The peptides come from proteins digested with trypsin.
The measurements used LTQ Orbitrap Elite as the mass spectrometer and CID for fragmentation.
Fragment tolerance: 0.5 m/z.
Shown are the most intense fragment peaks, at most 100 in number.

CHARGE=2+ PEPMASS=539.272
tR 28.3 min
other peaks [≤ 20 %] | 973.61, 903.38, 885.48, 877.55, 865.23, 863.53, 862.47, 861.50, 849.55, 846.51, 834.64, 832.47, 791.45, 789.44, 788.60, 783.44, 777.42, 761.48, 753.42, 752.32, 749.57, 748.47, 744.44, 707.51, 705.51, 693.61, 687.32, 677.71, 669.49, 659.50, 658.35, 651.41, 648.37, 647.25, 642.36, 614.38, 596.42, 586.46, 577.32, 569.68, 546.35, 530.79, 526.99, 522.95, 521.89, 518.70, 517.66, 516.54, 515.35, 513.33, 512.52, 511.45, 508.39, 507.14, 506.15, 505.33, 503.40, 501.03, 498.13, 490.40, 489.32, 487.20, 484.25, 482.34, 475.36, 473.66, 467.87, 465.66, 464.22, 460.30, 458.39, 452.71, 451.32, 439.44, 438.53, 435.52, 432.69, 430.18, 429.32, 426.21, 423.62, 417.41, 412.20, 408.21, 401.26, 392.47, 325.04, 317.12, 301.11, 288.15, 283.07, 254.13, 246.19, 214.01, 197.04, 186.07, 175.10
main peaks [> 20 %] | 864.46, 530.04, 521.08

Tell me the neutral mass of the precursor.
1076.529 Da. Working: subtract the proton mass 1.00728 from the m/z, then multiply by 2.

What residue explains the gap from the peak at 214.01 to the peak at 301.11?
The spacing comes out at 87.10. That corresponds to serine (S), residue mass 87.03.

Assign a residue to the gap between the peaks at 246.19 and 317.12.
A gap of 70.93 fits alanine (A), residue mass 71.04.

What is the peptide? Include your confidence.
{"NVSEAIM(ox)AAR": "99%"}

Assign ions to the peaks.
- y1, 175.10
- y2, 246.19
- y3, 317.12
- y4, 464.22
- y5, 577.32
- y6, 648.37
- y7, 777.42
- y8, 864.46
- b2, 214.01
- b3, 301.11
- b6, 614.38
- b8, 832.47
- b9, 903.38
- b2-NH3, 197.04
- b3-H2O, 283.07
- b4-H2O, 412.20
- b5-NH3, 484.25
- b9-H2O, 885.48
- a2, 186.07
- p-H2O^2+, 530.04